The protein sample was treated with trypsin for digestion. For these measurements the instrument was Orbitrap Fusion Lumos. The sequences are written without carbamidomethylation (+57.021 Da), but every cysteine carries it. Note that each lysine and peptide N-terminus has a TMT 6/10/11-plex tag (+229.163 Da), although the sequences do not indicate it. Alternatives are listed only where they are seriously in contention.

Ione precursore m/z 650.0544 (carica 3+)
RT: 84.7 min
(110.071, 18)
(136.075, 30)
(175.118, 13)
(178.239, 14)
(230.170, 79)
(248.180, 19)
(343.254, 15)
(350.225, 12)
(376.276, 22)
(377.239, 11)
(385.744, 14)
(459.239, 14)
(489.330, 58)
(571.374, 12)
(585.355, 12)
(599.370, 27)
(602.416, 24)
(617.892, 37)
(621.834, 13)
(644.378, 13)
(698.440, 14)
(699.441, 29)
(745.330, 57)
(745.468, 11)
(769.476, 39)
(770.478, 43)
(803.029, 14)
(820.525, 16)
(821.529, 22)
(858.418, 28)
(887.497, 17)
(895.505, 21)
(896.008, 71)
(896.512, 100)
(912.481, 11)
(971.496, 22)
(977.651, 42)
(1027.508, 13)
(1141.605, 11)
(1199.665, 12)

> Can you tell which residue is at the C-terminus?
Lysine (K)

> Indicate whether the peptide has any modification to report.
No modification to report.

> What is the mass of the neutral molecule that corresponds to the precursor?
1947.141 Da, from (m/z − 1.00728) × 3.

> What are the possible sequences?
{"NDNGDLLPFKK": 0.99}

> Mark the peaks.
230.170 (whole tag), 376.276 (y1+), 459.239 (b2+), 489.330 (y4++), 602.416 (y6++), 644.378 (prec-NH3+++), 745.330 (b5+), 745.468 (y9++), 858.418 (b6+), 971.496 (b7+), 977.651 (y4+)

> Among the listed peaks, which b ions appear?
b2, b5, b6 and b7.

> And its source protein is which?
1-acylglycerol-3-phosphate O-acyltransferase (AGPAT2, A0ABI8A931), residues 225 to 235.

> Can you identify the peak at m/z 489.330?
What appears at m/z 489.330 is y4++, namely the last 4 residues (PFKK), charge 2+.